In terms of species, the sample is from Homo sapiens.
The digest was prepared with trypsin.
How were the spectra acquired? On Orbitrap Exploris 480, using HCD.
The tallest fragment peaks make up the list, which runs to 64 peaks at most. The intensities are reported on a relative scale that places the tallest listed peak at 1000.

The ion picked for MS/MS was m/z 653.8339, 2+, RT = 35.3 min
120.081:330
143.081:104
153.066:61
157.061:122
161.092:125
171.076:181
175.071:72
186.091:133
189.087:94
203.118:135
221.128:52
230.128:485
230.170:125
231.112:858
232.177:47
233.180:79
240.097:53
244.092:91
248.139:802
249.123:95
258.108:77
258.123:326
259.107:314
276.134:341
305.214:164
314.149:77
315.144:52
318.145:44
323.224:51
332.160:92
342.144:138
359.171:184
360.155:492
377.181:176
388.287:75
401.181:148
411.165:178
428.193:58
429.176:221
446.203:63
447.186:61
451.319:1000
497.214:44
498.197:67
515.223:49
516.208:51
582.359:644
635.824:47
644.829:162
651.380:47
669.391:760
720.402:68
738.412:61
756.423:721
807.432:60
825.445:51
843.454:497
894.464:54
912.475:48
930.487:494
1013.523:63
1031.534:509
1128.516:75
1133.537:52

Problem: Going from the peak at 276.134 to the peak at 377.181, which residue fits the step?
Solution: A residue mass of 101.048, that of threonine (T), matches the observed gap of 101.047.

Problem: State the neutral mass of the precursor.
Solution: 1305.653 Da, found by subtracting 1.00728 from the m/z and multiplying the difference by 2.

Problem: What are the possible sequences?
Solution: QFTSSSSMK[TMTpro]
Estimated probability: 99%

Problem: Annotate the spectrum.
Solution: 120.081 = immonium F | 157.061 = int SS-18 | 161.092 = int TS-28 | 171.076 = int TS-18 | 175.071 = int SS | 189.087 = int TS | 221.128 = int FT-28 | 231.112 = int FT-18 | 248.139 = a2 | 249.123 = int FT | 258.123 = b2-18 | 259.107 = b2-17 | 276.134 = b2 | 305.214 = tag ion | 359.171 = b3-18 | 360.155 = b3-17 | 377.181 = b3 | 446.203 = b4-18 | 447.186 = b4-17 | 451.319 = y1 | 582.359 = y2 | 644.829 = parent-18(2+) | 651.380 = y3-18 | 669.391 = y3 | 738.412 = y4-18 | 756.423 = y4 | 825.445 = y5-18 | 843.454 = y5 | 912.475 = y6-18 | 930.487 = y6 | 1013.523 = y7-18 | 1031.534 = y7

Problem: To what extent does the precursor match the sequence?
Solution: Expected m/z 653.8352; deviation -2.1 ppm.